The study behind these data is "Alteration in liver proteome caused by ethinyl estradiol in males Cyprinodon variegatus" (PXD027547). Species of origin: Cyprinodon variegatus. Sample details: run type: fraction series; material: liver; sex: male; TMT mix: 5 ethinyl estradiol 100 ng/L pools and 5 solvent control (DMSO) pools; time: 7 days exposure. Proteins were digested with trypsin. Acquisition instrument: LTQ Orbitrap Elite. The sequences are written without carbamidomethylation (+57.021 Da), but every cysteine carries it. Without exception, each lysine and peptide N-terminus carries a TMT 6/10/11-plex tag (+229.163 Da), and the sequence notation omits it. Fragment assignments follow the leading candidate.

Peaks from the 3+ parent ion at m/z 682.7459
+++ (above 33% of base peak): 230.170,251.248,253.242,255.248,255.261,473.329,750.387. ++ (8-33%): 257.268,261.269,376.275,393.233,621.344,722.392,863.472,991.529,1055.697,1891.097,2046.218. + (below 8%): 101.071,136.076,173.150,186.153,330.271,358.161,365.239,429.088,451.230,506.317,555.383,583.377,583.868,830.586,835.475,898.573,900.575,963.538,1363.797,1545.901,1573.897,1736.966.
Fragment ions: {"376.275": "y1 +K", "473.329": "y2 +P", "830.586": "y3 +K", "1055.697": "y5 +PQ", "393.233": "b1 +Y", "506.317": "b2 +L", "621.344": "b3 +D", "750.387": "b4 +E", "863.472": "b5 +I", "991.529": "b6 +Q", "1573.897": "b9 +PQK", "583.868": "y6-NH3++", "365.239": "a1", "722.392": "a4", "835.475": "a5", "963.538": "a6", "1545.901": "a9", "2046.218": "precursor", "358.161": "internal LDE", "583.377": "internal PQK", "101.071": "immonium Q", "136.076": "immonium Y", "230.170": "intact tag"}
Proposed sequence: YLDEIQPQKPK
Certainty: 99%
Precursor mass error: +1.4 ppm; Intensity explained: 46%; Species: Cyprinodon variegatus; Measured neutral mass: 2045.216 Da; Residues whose order the peaks leave open: P7-Q8